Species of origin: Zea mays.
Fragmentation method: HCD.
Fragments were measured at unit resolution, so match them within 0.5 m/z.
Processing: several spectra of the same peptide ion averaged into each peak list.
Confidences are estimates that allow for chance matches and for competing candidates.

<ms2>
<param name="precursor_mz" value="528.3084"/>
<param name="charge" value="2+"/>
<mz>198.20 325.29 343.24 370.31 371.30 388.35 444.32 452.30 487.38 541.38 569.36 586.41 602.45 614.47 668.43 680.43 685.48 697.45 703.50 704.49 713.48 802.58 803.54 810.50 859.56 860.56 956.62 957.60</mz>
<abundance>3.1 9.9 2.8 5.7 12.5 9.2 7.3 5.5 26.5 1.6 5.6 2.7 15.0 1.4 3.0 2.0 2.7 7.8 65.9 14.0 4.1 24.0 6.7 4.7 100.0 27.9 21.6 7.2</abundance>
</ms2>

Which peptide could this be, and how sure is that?
* VPGVTDVQLK (0.99)

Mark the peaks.
mz,ion
325.29,a4
343.24,y6-H2O(2+)
370.31,y3-H2O
371.30,y3-NH3
388.35,y3
487.38,y4
541.38,a6
569.36,b6
602.45,y5
668.43,b7
685.48,y6-H2O
703.50,y6
704.49,y6 iso1
802.58,y7
803.54,y7 iso1
859.56,y8
860.56,y8 iso1
956.62,y9
957.60,y9 iso1

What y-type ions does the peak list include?
y3, y4, y5, y6, y7, y8 and y9.

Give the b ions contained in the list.
b6 and b7.

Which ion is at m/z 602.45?
The annotation at m/z 602.45 is y5, which stands for the last 5 residues (DVQLK), charge 1+.